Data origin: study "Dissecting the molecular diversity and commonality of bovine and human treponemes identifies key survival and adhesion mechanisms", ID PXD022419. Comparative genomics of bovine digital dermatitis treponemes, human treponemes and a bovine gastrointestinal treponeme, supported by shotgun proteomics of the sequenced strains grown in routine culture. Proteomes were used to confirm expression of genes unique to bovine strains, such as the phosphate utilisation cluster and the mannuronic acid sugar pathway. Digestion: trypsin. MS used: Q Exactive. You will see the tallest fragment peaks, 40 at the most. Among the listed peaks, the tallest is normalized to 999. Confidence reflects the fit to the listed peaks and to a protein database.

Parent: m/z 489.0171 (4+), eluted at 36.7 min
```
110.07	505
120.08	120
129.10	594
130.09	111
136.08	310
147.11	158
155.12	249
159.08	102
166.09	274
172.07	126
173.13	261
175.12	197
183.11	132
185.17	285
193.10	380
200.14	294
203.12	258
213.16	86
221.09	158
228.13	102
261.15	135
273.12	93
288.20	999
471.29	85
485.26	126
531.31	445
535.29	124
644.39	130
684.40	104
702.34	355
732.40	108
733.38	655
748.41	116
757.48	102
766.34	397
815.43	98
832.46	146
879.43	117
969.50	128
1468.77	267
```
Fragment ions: y(1) +R (175.12), y(2) +I (288.20), y(6) (733.38), y(7) +V (832.46), y(8) +H (969.50), y(8)^2 (485.26), y(12) (1468.77), b(2) +TG (159.08), b(3) +N (273.12), y(7)-NH3 (815.43), imm. H (110.07)
Peptide call: TGNIVKEEIHVSKDDIR
Match probability: 0.99
Not ruled out: -
PTMs: none
Precursor error: +3.4 ppm
Precursor neutral mass: 1952.039 Da